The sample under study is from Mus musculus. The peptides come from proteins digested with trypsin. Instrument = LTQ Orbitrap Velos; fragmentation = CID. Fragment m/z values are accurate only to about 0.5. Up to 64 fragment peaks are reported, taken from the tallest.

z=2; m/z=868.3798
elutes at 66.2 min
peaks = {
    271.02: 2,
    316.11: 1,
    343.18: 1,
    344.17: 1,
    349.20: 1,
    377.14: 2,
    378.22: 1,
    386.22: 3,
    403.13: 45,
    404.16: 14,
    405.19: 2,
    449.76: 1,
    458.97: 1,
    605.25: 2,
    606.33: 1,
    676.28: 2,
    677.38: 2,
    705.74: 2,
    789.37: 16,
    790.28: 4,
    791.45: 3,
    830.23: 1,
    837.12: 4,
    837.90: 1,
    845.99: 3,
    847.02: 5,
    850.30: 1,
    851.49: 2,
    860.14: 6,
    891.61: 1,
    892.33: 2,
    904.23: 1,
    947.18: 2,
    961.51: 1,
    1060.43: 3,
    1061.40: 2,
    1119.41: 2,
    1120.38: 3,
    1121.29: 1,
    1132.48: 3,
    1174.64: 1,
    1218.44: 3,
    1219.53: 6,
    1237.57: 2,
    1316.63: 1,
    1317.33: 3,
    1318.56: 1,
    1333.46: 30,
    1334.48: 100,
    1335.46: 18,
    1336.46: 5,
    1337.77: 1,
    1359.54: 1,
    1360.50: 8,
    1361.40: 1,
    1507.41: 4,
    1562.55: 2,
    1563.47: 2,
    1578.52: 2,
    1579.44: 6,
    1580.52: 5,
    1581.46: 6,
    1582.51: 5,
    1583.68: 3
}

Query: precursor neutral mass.
1734.745 Da. Working: subtract the proton mass 1.00728 from the m/z, then multiply by 2.

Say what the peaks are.
403.13 is y2, 1060.43 is y7, 377.14 is b1, 605.25 is b2, 676.28 is b3, 1119.41 is b6, 1218.44 is b7, 1333.46 is b8, 404.16 is y2 M+1, 606.33 is b2 M+1

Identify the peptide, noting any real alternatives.
[TMT6plex]-FC[Nethylmaleimide]ANTC[Nethylmaleimide]VDC[Nethylmaleimide]R, 99%

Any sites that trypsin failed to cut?
Missed sites: 0.

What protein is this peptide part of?
Four and a half LIM domains protein 1 (Fhl1, P97447), residues 35 to 44.

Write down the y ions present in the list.
y2 and y7.

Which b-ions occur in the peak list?
b1, b2, b3, b6, b7 and b8.